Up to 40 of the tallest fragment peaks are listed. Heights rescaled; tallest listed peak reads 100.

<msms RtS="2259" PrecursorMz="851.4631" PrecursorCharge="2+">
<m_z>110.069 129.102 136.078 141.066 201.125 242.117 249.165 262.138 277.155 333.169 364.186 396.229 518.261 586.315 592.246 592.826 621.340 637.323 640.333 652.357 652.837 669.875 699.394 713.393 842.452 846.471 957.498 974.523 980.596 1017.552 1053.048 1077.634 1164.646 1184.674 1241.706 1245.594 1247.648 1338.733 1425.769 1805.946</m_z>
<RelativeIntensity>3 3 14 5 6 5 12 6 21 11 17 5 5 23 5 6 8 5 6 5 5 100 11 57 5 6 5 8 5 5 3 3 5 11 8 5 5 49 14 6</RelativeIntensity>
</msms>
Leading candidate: YISPGPIQFIGPVADK (secure, 99%)
PTMs: none
Chemical formula: C81H124N18O22
Calculated monoisotopic mass: 1700.9138 Da
Share of listed intensity explained: 78%
Protein: Pyrophosphate--fructose 6-phosphate 1-phosphotransferase subunit beta (PFP-BETA, A0A2R6RB93)
Protein's organism: Actinidia chinensis
Precursor neutral mass: 1700.912 Da
Order taken from the database: Y1-I2, P6-I7, G11-A14, D15-K16
Explained peaks: y1-H2O = 129.10; imm Y = 136.08; y2 = 262.14; b2 = 277.16; b3 = 364.19; b5 = 518.26; y6 = 586.32; y11^2 = 592.83; y12^2 = 621.34; y13^2 = 669.88; y7 = 699.39; y14^2 = 713.39; precursor-H2O^2 = 842.45; y8 = 846.47; y9-NH3 = 957.50; y9 = 974.52; y11 = 1184.67; y12 = 1241.71; y13 = 1338.73; y14 = 1425.77

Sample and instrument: In terms of species, the sample is from Actinidia chinensis. Conditions of this sample: material: extracellular vesicles from pollen; treatment: germinated pollen; medium: germination medium (10% sucrose, boric acid, calcium nitrate). Digestion protease: trypsin. Which instrument? TripleTOF 6600.